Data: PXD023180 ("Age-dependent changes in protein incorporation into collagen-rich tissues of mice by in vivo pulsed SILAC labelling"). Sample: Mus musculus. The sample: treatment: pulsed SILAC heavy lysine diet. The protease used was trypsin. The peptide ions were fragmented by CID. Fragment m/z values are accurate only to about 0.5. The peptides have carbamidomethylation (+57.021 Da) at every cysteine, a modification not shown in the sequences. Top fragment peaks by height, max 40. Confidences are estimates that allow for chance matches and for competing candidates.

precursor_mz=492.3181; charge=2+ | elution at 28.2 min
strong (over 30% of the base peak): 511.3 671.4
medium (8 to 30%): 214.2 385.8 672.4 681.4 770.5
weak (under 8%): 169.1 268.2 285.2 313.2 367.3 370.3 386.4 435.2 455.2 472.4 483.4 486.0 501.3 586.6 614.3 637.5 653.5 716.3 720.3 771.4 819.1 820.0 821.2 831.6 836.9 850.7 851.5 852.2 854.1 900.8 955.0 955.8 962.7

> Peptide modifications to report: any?
Yes. What should be reported: a heavy SILAC label on K7 and a heavy SILAC label on K10.

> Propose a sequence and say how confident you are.
GGVVGIK[+6.0201]VDK[+6.0201] [almost certain, 99%]

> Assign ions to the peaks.
268.2: y2, 367.3: y3, 501.3: y4, 614.3: y5, 671.4: y6, 770.5: y7, 385.8: y7^2, 214.2: b3, 313.2: b4, 370.3: b5, 716.3: b8, 831.6: b9, 653.5: y6-H2O, 851.5: y8-H2O, 285.2: a4, 672.4: y6 M+1, 771.4: y7 M+1